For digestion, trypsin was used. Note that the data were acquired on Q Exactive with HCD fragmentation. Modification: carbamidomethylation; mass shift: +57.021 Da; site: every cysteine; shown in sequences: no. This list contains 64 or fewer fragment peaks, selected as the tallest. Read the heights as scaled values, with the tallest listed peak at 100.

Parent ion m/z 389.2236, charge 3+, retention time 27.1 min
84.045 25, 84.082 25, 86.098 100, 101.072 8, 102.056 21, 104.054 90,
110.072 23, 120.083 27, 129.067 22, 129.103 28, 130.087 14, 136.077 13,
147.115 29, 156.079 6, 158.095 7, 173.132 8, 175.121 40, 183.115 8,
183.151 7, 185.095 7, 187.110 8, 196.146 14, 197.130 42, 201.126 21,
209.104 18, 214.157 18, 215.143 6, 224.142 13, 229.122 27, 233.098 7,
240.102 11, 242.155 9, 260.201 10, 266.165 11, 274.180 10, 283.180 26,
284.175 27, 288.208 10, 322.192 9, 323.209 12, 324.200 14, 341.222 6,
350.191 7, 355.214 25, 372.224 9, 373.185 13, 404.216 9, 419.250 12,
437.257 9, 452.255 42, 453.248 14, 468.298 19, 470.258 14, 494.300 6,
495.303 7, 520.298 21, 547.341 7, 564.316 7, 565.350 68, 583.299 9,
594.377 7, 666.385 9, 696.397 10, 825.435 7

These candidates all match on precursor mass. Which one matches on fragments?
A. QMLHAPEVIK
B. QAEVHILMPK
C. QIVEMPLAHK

Candidate C. Per candidate, the matched b and y ions number 3 for A, 2 for B and 10 for C.

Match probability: 99%
Fragment annotation: immonium L/I = 86.098, immonium M = 104.054, y5 = 565.350, b4-H2O = 452.255, y1 = 147.115, y1-H2O = 129.103, int. VE = 229.122, y2 = 284.175, y5^2 = 283.180, immonium E-H2O = 84.045, immonium K-NH3 = 84.082, y3 = 355.214, immonium H = 110.072, int. VE-CO = 201.126, immonium E = 102.056, y4 = 468.298, int. AH = 209.104, a2 = 214.157, b4-NH3 = 453.248, y1-NH3 = 130.087, b3-NH3 = 324.200, b4 = 470.258, b2-H2O = 224.142, b3-H2O = 323.209, y2-H2O = 266.165, y6 = 696.397, b2 = 242.155, y7-H2O^2 = 404.216, b5-H2O = 583.299, int. LAH = 322.192, a1 = 101.072, y7 = 825.435, b3 = 341.222